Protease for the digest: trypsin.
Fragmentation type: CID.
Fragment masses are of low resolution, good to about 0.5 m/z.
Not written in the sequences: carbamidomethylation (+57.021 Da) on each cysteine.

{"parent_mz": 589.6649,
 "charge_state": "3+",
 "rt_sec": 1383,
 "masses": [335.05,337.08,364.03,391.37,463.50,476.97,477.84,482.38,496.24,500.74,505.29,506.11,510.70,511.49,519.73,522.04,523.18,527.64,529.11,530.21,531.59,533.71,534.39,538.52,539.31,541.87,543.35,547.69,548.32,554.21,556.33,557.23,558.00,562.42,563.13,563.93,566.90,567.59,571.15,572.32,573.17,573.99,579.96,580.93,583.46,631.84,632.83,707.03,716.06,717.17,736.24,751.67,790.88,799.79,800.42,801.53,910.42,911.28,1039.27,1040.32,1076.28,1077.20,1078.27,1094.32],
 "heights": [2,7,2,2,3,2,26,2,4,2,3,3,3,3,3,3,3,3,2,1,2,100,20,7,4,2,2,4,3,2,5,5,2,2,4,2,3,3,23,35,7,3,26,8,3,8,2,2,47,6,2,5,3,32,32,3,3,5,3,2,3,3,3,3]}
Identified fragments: y14 3+ (477.84); y16 3+ (533.71); y11 2+ (583.46); y12 2+ (631.84); y14 2+ (716.06); y15 2+ (751.67); y16 2+ (799.79)
Rank 1: PAPAPAPAPAPAKPKEEK
Probability: 0.80
Alternatives: none of these, probability 0.20
Measured neutral mass: 1765.973 Da